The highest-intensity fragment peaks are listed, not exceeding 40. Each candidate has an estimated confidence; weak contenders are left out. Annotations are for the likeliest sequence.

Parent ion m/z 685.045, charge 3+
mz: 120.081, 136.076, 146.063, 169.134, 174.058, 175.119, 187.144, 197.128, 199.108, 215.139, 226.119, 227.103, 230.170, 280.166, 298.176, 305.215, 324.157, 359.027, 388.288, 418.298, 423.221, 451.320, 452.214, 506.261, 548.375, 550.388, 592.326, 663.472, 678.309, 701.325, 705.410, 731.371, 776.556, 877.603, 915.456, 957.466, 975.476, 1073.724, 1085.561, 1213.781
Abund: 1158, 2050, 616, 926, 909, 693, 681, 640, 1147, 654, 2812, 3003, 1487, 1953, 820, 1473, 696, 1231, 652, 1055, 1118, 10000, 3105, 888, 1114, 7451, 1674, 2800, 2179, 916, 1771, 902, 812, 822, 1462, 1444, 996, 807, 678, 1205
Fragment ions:
a1	146.063
b1	174.058
internal PVT-H2O	280.166
internal PVT	298.176
cleaved tag	305.215
internal PEP	324.157
internal PEPV	423.221
y1	451.320
internal PEPQ	452.214
y2	550.388
y3	663.472
internal PEPQPE	678.309
y4	776.556
y5	877.603
y7	1073.724
Matches:
- [Acetyl]-MEPEPQPEPVTLLVK[TMTpro] [confident]
Modifications: acetylation on the N-terminus and a TMTpro tag on K15; Matched intensity: 53%; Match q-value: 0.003; Species: Mus musculus; Measured neutral mass: 2052.113 Da; Order not fixed by the main ion series: E2-E8, P9-V10

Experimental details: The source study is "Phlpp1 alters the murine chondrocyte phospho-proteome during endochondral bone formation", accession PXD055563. The sample comes from Mus musculus. Sample details: material: chondrocytes; extract: total protein (unenriched); fraction: 08. The digestion used trypsin. Data acquired on Orbitrap Fusion Lumos.